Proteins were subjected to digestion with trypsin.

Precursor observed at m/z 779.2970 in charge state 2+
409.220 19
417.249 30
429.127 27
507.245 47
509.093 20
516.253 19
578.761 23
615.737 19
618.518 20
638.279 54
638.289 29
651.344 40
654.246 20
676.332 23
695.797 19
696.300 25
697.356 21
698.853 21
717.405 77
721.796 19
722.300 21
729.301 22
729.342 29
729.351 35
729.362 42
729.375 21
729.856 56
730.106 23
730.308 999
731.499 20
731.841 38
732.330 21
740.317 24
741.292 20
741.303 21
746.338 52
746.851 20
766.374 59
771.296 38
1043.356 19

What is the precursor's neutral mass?
1556.579 Da, which is the difference m/z − 1.00728 multiplied by 2.

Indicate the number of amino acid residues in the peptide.
The peptide is 12 residues long.

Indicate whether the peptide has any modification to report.
Yes, list phosphorylation on S1.

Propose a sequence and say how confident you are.
S[Phospho]DEDQHDAYLER, very high

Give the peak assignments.
417.249  y3
651.344  y5
766.374  y6
516.253  y8++
638.279  y10++
695.797  y11++
507.245  y8-H2O++
429.127  b4-H3PO4
509.093  b4-H2O
1043.356  b9-H3PO4
730.308  precursor-H3PO4++
696.300  y11++ isotope

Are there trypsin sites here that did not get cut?
Missed cleavages: none.

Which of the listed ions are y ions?
y3, y5, y6, y8, y10 and y11.